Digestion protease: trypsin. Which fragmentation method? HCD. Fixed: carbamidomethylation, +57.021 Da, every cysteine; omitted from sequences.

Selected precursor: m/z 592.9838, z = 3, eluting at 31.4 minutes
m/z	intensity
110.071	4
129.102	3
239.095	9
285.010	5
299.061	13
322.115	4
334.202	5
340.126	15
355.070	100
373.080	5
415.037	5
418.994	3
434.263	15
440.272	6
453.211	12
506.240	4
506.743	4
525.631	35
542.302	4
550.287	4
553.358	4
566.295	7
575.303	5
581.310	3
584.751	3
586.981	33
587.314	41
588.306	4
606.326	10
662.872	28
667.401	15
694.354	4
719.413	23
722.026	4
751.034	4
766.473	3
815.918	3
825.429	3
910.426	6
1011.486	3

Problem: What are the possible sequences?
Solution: SDHLIQTDTVNLHRK
Chance of being right: 99%

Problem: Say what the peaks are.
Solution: 110.071 (Imm-H), 129.102 (y1-H2O), 322.115 (b3-H2O), 334.202 (y5 2+), 340.126 (b3), 434.263 (y7 2+), 440.272 (y3), 453.211 (b4), 506.240 (b9 2+), 506.743 (b9 2+ M+1), 525.631 (y13 3+), 542.302 (y9 2+), 553.358 (y4), 566.295 (b5), 586.981 (parent-H2O 3+), 587.314 (parent-NH3 3+), 606.326 (y10 2+), 662.872 (y11 2+), 667.401 (y5), 694.354 (b6), 719.413 (y12 2+), 766.473 (y6), 815.918 (b14 2+), 910.426 (b8), 1011.486 (b9)